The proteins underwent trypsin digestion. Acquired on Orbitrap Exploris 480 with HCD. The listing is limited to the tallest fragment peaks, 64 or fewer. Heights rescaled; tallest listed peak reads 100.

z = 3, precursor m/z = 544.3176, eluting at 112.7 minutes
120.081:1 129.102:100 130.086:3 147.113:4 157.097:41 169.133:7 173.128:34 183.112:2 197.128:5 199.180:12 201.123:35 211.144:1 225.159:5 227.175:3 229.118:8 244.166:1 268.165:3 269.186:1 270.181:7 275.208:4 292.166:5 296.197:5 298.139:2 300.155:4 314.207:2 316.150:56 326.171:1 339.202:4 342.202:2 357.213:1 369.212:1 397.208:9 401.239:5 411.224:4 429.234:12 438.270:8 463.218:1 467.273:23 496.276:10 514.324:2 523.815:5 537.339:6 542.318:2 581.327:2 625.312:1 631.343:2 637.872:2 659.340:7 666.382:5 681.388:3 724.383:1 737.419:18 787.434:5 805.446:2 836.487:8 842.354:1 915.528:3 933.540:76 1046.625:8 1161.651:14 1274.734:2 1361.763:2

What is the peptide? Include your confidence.
[Carbamyl]-IISLDLPVAEVYKK
Match confidence: fairly high

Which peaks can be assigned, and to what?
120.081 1 none
129.102 100 a1
130.086 3 y1-NH3
147.113 4 y1
157.097 41 b1
169.133 7 PV-CO internal
173.128 34 IS-CO internal
183.112 2 IS-H2O internal
197.128 5 PV internal
199.180 12 none
201.123 35 IS internal
211.144 1 LP internal
225.159 5 none
227.175 3 none
229.118 8 LD internal
244.166 1 none
268.165 3 PVA internal
269.186 1 none
270.181 7 b2
275.208 4 y2
292.166 5 YK internal
296.197 5 ISL-H2O internal
298.139 2 SLD-H2O internal
300.155 4 VAE internal
314.207 2 ISL internal
316.150 56 SLD internal
326.171 1 DLP internal
339.202 4 b3-H2O
342.202 2 LDL internal
357.213 1 b3
369.212 1 y6^2+
397.208 9 PVAE internal
401.239 5 none
411.224 4 none
429.234 12 ISLD internal
438.270 8 y3
463.218 1 AEVY internal
467.273 23 y8^2+
496.276 10 PVAEV internal
514.324 2 none
523.815 5 y9^2+
537.339 6 y4
542.318 2 none
581.327 2 y10^2+
625.312 1 none
631.343 2 none
637.872 2 y11^2+
659.340 7 PVAEVY internal
666.382 5 y5
681.388 3 y12^2+
724.383 1 none
737.419 18 y6
787.434 5 none
805.446 2 none
836.487 8 y7
842.354 1 none
915.528 3 y8-H2O
933.540 76 y8
1046.625 8 y9
1161.651 14 y10
1274.734 2 y11
1361.763 2 y12

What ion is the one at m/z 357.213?
What appears at m/z 357.213 is b3, namely the first 3 residues (IIS), charge 1+.